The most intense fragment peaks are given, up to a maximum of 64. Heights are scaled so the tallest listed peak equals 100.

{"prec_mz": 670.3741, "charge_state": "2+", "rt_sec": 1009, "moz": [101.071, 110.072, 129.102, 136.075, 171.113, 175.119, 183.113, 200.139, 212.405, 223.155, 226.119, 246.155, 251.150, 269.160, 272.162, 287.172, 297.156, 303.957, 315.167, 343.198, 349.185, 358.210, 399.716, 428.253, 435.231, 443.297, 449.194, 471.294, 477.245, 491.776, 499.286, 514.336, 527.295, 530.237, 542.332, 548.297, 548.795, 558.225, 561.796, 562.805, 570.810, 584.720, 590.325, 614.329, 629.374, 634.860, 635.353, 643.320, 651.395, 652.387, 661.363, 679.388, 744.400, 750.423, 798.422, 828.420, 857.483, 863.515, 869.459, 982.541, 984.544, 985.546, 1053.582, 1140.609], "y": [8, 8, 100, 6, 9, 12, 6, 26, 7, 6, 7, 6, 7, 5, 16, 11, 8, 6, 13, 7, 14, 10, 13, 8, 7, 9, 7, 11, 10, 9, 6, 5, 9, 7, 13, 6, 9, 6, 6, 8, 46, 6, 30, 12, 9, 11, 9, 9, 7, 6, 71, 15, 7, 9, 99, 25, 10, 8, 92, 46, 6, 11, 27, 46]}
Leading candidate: AKSALAHALQSSR [almost certain]
Modified residues: none; Monoisotopic mass: 1338.7368 Da; Error: -2.3 ppm; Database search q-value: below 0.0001; Source protein: Myosin-1 (Myh1, Q5SX40); Protein positions: 1332-1344; Species: Mus musculus
Matched peaks: 175.119 [y(1) +R]; 349.185 [y(3) +SS]; 477.245 [y(4) +Q]; 590.325 [y(5) +L]; 661.363 [y(6) +A]; 798.422 [y(7) +H]; 399.716 [y(7)^2]; 869.459 [y(8) +A]; 435.231 [y(8)^2]; 982.541 [y(9) +L]; 491.776 [y(9)^2]; 1053.582 [y(10) +A]; 527.295 [y(10)^2]; 1140.609 [y(11) +S]; 570.810 [y(11)^2]; 634.860 [y(12)^2 +K]; 200.139 [b(2) +AK]; 287.172 [b(3) +S]; 358.210 [b(4) +A]; 471.294 [b(5) +L]; 542.332 [b(6) +A]; 679.388 [b(7) +H]; 750.423 [b(8) +A]; 863.515 [b(9) +L]; 561.796 [y(11)-H2O^2]; 183.113 [b(2)-NH3]; 269.160 [b(3)-H2O]; 443.297 [a(5)]; 514.336 [a(6)]; 651.395 [a(7)]; 272.162 [internal-SAL]; 343.198 [internal-SALA]; 101.071 [Imm-Q]; 110.072 [Imm-H]
Further peaks fit a co-eluting peptide: INQQLDTKQPR (2+), giving 629.374 [y(5)]; 744.400 [y(6)]; 857.483 [y(7)]; 985.546 [y(8)]

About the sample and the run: The sample was obtained from Mus musculus. Enzymatic digestion was performed using trypsin. Instrument used: Q Exactive HF. Fragmentation used: HCD.